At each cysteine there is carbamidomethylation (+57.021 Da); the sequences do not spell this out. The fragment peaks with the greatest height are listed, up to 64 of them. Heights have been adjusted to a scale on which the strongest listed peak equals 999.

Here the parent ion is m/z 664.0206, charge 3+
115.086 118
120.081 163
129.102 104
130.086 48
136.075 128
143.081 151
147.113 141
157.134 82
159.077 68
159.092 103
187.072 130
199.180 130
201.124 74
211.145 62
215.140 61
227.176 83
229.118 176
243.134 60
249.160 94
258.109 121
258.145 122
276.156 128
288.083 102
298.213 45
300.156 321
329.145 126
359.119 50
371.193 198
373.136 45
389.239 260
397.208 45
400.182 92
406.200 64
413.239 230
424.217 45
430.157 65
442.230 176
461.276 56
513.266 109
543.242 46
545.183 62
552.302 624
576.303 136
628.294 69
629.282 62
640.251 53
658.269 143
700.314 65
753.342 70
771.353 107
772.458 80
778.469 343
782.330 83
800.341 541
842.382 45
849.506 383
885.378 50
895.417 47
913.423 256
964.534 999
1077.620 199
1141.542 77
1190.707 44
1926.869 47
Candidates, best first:
1. AALDAAN(+0.98)GDLLDAIIYLEK, confident, 98%
Modified residues: deamidation on N7 | Formula: C89H144N20O31 | Monoisotopic mass: 1989.0306 Da | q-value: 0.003
Marked peaks: y8 = 964.534, y4 = 552.302, b9 = 800.341, y7 = 849.506, y6 = 778.469, int(ALD) = 300.156, y3 = 389.239, b10 = 913.423, int(LLDA) = 413.239, y9 = 1077.620, b4 = 371.193, int(LD) = 229.118, b5 = 442.230, b2 = 143.081, y1 = 147.113, int(DA) = 187.072, int(LL-CO) = 199.180, y2 = 276.156, imm. Y = 136.075, y2-H2O = 258.145, int(DAA) = 258.109, a2 = 115.086, b6 = 513.266, y1-H2O = 129.102, int(N(+0.98)GD) = 288.083, b9-H2O = 782.330, int(LL) = 227.176, b12 = 1141.542, int(LD-CO) = 201.124, b7 = 628.294, int(DA-CO) = 159.077, int(YLE) = 406.200, int(LE-CO) = 215.140, int(LE) = 243.134, int(AIIY) = 461.276, int(AN(+0.98)GD) = 359.119, y1-NH3 = 130.086, b10-H2O = 895.417, int(AII) = 298.213, int(DAAN(+0.98)) = 373.136, b5-H2O = 424.217, y10 = 1190.707

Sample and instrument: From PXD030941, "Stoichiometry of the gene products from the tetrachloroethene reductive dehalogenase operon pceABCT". The enzyme used for digestion was trypsin. The instrument in this experiment was Orbitrap Exploris 480.